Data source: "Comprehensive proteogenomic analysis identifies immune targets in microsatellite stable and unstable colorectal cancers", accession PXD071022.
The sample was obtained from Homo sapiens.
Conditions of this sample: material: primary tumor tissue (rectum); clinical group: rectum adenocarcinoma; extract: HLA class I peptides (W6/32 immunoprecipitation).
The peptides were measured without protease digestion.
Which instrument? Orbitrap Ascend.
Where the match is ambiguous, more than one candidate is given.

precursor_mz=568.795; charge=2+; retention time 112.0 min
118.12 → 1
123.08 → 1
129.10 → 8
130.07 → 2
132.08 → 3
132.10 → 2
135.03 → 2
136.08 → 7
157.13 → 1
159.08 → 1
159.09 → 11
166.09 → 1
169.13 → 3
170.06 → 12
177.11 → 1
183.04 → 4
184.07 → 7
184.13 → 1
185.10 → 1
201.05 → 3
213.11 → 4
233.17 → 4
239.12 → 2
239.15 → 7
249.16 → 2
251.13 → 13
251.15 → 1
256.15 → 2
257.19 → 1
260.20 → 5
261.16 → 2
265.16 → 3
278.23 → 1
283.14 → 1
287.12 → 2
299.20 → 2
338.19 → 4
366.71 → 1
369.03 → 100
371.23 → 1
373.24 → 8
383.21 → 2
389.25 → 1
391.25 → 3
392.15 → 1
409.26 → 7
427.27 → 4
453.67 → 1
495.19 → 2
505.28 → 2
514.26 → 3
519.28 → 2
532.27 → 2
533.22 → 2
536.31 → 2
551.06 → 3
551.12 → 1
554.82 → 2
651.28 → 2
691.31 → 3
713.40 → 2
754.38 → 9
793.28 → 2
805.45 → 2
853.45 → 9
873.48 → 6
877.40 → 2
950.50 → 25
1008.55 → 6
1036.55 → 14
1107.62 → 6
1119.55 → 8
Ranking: {"WPVSMFEKL": "99%"}
Modifications: none | Elemental formula: C55H81N11O13S | Source protein: Glycogen phosphorylase, brain form (PYGB, P11216) | Taxon: Homo sapiens
Labelled peaks: 132.10 -> y1, 260.20 -> y2, 389.25 -> y3, 536.31 -> y4, 754.38 -> y6, 853.45 -> y7, 950.50 -> y8, 383.21 -> b3, 877.40 -> b7, 371.23 -> y3-H2O, 519.28 -> y4-NH3, 256.15 -> a2, 159.09 -> Imm-W